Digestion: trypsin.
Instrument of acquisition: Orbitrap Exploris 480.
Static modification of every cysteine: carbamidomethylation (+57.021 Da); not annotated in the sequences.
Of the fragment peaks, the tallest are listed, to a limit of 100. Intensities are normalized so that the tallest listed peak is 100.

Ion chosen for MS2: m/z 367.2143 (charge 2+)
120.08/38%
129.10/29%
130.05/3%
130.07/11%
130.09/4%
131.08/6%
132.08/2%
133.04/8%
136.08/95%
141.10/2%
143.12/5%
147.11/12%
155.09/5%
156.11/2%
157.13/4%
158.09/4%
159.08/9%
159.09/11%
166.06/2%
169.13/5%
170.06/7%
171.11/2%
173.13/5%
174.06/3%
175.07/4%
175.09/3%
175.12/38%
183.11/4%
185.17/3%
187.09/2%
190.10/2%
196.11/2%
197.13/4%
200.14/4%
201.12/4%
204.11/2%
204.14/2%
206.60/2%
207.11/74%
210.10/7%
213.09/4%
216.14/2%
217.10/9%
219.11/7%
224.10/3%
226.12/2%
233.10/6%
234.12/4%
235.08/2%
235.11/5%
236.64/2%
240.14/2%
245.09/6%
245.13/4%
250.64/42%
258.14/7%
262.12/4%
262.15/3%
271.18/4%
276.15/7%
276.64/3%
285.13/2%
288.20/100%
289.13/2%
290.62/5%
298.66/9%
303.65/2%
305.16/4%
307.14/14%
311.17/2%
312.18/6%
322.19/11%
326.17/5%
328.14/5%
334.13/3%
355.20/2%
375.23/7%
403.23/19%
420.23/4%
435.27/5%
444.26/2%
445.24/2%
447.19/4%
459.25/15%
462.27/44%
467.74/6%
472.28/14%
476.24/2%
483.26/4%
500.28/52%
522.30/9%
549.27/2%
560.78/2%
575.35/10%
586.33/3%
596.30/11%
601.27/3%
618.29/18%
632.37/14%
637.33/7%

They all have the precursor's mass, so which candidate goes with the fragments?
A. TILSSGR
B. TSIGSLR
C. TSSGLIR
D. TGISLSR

Choice D, TGISLSR. Ion types: b and y; matched: 2 for A, 4 for B, 3 for C and 8 for D.

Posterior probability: 99%
Marked peaks:
131.08 → a2
158.09 → y1-NH3
159.08 → b2
175.12 → y1
245.13 → y2-NH3
262.15 → y2
375.23 → y3
444.26 → y4-H2O
445.24 → y4-NH3
462.27 → y4
472.28 → b5
575.35 → y5
632.37 → y6